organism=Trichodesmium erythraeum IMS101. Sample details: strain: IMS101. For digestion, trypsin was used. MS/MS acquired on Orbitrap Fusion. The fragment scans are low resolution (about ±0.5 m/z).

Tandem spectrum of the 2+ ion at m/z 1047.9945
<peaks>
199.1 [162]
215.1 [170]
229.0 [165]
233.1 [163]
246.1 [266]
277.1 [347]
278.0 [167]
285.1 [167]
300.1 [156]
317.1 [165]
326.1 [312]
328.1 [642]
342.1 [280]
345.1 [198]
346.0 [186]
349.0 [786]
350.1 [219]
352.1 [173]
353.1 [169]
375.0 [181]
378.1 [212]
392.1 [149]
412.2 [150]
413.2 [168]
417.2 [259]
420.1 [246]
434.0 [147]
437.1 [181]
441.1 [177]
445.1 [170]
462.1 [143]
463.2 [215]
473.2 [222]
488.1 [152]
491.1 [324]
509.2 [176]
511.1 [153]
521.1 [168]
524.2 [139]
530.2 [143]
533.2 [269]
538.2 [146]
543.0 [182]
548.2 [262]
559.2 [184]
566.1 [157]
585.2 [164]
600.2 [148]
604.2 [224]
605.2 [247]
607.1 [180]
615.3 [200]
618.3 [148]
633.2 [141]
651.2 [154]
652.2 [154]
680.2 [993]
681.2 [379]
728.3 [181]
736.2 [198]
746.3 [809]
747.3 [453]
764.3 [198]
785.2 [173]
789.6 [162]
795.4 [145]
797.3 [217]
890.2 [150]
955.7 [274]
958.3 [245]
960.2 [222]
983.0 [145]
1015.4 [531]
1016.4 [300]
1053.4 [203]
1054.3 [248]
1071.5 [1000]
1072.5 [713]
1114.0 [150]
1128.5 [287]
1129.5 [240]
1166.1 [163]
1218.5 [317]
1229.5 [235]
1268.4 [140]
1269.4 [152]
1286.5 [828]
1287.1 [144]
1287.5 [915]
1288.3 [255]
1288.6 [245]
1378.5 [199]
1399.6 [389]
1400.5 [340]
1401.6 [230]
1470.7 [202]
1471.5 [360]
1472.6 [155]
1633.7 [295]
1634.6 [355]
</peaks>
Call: SNM(ox)IYALGTLGYDFGTEAR 99%
Molecular formula: C92H139N23O31S
Theoretical neutral mass: 2093.9728 Da
Precursor mass error: +0.8 ppm
Share of listed intensity explained: 32%
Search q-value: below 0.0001
Precursor neutral mass: 2093.974 Da
Residues the ladder does not order: S1-M3, G15-T16, A18-R19
Interpreted peaks:
246.1,y2
375.0,y3
533.2,y5
680.2,y6
795.4,y7
958.3,y8
1015.4,y9
1128.5,y10
1229.5,y11
615.3,y11^2
1286.5,y12
1399.6,y13
1470.7,y14
1633.7,y15
349.0,b3
462.1,b4
445.1,b4-NH3
607.1,b5-H2O
434.0,a4
350.1,b3+i
681.2,y6+i
1016.4,y9+i
1129.5,y10+i
1400.5,y13+i
1634.6,y15+i